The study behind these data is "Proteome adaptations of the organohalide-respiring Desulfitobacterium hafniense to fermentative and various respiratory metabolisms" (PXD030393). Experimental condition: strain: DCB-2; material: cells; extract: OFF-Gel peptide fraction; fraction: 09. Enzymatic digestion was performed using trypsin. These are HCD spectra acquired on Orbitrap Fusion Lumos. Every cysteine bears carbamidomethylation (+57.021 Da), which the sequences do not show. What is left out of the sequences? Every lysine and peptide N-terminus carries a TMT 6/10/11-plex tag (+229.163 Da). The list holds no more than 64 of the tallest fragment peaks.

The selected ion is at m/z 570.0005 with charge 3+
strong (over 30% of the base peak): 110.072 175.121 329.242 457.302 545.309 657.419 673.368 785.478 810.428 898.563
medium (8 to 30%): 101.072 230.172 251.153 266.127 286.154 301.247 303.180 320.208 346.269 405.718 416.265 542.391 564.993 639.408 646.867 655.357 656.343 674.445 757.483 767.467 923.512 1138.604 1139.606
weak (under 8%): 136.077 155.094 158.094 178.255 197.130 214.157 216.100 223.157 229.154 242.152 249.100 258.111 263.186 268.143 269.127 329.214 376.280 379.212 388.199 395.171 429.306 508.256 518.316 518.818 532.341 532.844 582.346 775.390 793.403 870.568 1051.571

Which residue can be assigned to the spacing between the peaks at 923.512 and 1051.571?
Observed 128.059, residue mass 128.059, matched to glutamine (Q).

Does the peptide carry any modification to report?
No, there is none to report.

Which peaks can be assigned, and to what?
175.121 -> y(1) | 303.180 -> y(2) | 416.265 -> y(3) | 545.309 -> y(4) | 673.368 -> y(5) | 810.428 -> y(6) | 405.718 -> y(6)^2 | 923.512 -> y(7) | 1051.571 -> y(8) | 1138.604 -> y(9) | 329.242 -> b(1) | 457.302 -> b(2) | 657.419 -> b(4) | 785.478 -> b(5) | 898.563 -> b(6) | 518.316 -> b(7)^2 | 582.346 -> b(8)^2 | 646.867 -> b(9)^2 | 158.094 -> y(1)-NH3 | 286.154 -> y(2)-NH3 | 655.357 -> y(5)-H2O | 656.343 -> y(5)-NH3 | 793.403 -> y(6)-NH3 | 639.408 -> b(4)-H2O | 767.467 -> b(5)-H2O | 301.247 -> a(1) | 429.306 -> a(2) | 542.391 -> a(3) | 757.483 -> a(5) | 870.568 -> a(6) | 214.157 -> internal-QI-CO | 216.100 -> internal-SQ | 223.157 -> internal-LH-CO | 242.152 -> internal-QI | 251.153 -> internal-LH | 258.111 -> internal-QE | 266.127 -> internal-HQ | 379.212 -> internal-QLH | 395.171 -> internal-HQE | 508.256 -> internal-LHQE | 101.072 -> Q immonium | 110.072 -> H immonium | 230.172 -> tag ion | 518.818 -> b(7)^2 isotope | 1139.606 -> y(9) isotope

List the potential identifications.
1. VQISQLHQEIQR: 99%

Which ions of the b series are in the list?
b1, b2, b4, b5, b6, b7, b8 and b9.

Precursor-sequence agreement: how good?
Calculation gives m/z 569.9950, hence an error of +9.7 ppm.

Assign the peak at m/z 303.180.
That peak, m/z 303.180, is y(2): the last 2 residues (QR), charge 1+.

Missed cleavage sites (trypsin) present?
None were missed.